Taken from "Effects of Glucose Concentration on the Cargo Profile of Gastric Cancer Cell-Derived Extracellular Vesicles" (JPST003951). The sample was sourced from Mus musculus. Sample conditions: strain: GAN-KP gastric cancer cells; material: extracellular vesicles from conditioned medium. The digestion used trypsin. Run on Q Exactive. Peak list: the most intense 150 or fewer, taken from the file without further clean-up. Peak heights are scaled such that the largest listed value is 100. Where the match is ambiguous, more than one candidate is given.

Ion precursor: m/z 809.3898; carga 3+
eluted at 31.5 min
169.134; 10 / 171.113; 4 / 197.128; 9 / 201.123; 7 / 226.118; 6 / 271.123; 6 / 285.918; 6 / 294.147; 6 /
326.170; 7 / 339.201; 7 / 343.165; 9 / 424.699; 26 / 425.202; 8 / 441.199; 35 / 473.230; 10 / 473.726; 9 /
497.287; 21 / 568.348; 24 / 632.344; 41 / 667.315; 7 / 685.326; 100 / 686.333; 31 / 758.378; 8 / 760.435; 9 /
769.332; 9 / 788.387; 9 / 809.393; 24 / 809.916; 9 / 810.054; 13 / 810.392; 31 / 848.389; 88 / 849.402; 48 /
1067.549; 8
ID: QRSPTDYPVEDAFC(+57.02)KPQLM(+15.99)K (90%)
Formula: C105H164N28O34S2
Monoisotopic mass: 2425.1406 Da
Explained intensity: 72%
Bond coverage: 7 of 19
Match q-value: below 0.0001
Protein match: Retinoic acid-induced protein 3 (Gprc5a, Q8BHL4)
Protein positions: 273-292
Precursor neutral mass: 2425.148 Da
Interpreted peaks: {"294.15": "y2", "632.34": "y5", "760.44": "y6", "1067.55": "y8", "685.33": "b6", "343.17": "b6(2+)", "848.39": "b7", "424.70": "b7(2+)", "473.23": "b8(2+)", "568.35": "y5-CH4SO", "667.32": "b6-H2O", "809.39": "p(3+)", "169.13": "PV-CO internal", "197.13": "PV internal", "226.12": "PQ internal", "326.17": "PVE internal", "339.20": "PQL internal", "441.20": "PVED internal", "425.20": "b7(2+) isotope", "686.33": "b6 isotope"}